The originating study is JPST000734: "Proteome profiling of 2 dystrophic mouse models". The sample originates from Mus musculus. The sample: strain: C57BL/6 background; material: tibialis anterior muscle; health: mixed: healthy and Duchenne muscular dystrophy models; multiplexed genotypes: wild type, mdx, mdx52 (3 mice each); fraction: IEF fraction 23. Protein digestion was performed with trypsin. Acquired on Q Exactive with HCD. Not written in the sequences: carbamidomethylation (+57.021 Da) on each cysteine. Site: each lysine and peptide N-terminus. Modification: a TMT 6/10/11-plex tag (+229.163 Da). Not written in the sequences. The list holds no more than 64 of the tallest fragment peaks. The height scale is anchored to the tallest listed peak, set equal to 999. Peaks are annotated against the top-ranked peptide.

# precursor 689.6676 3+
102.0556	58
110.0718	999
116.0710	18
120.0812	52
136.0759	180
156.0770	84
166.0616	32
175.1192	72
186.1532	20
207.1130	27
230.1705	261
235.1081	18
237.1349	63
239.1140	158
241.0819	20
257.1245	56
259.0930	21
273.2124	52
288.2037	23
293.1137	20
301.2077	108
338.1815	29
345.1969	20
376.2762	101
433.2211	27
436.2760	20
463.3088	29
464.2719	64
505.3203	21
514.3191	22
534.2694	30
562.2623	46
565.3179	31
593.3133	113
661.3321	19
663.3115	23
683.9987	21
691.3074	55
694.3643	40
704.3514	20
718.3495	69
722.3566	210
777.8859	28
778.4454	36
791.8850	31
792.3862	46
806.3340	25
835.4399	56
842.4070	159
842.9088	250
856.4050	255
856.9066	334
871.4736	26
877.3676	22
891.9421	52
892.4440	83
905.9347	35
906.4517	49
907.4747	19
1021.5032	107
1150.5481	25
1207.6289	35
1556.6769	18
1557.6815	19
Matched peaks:
y1-18 102.0556
imm(H) 110.0718
imm(F) 120.0812
imm(Y) 136.0759
whole tag 230.1705
internal VH 237.1349
y2-18 239.1140
internal EE-18 241.0819
y2 257.1245
internal EE 259.0930
a1 273.2124
internal YE 293.1137
b1 301.2077
y3-18 338.1815
internal ERF 433.2211
a2 436.2760
b2 464.2719
internal EERF 562.2623
a3 565.3179
b3 593.3133
precursor-17(3+) 683.9987
a4 694.3643
b4-18 704.3514
b10(2+) 718.3495
b4 722.3566
b11(2+) 791.8850
b11(2+) isotope 792.3862
b5 835.4399
b12(2+) 856.4050
b12(2+) isotope 856.9066
b13(2+) 905.9347
b7 1021.5032
b8 1150.5481
Sequence: AYEEIADEERFEVHT (confidence 99%)
PTMs: only the fixed ones | Elemental formula: C88[13C]4H136N21[15N]O32 | Calculated monoisotopic mass: 2065.9796 Da | Mass error: +0.7 ppm | Intensity explained: 72% | Backbone bonds with an ion: 11 of 14 | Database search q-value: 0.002 | Cleavage: one end was not made by the enzyme | Order not fixed by the main ion series: A6-D7, E9-R10, H14-T15